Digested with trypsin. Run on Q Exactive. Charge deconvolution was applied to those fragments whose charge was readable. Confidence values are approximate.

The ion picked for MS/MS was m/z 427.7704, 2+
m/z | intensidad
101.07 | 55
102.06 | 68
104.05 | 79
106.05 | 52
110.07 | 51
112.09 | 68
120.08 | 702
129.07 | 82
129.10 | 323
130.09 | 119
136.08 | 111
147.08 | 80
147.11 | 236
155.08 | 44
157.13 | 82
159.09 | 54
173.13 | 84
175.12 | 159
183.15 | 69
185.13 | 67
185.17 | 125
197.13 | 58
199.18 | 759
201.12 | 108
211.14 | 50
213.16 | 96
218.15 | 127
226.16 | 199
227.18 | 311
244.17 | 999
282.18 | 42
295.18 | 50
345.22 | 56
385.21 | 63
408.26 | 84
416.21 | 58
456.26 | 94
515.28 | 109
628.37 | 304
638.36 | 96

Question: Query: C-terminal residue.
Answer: K, lysine.

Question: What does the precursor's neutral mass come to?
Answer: That works out to 853.526 Da: (m/z − 1.00728) × 2.

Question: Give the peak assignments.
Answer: 147.11 y1 +K, 244.17 y2 +P, 416.21 y4 +GD, 515.28 y5 +V, 628.37 y6 +L, 227.18 b2 +LI, 129.10 y1-18, 130.09 y1-17, 226.16 y2-18, 199.18 a2, 185.17 LV-28 internal, 213.16 LV internal, 385.21 LVGD internal

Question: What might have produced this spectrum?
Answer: LILVGDPK (confidence 99%)

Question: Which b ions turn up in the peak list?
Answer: b2.

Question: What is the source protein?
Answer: Probable helicase senataxin (SETX, Q7Z333), residues 2202 to 2209 (other genes whose proteins hold it: 1).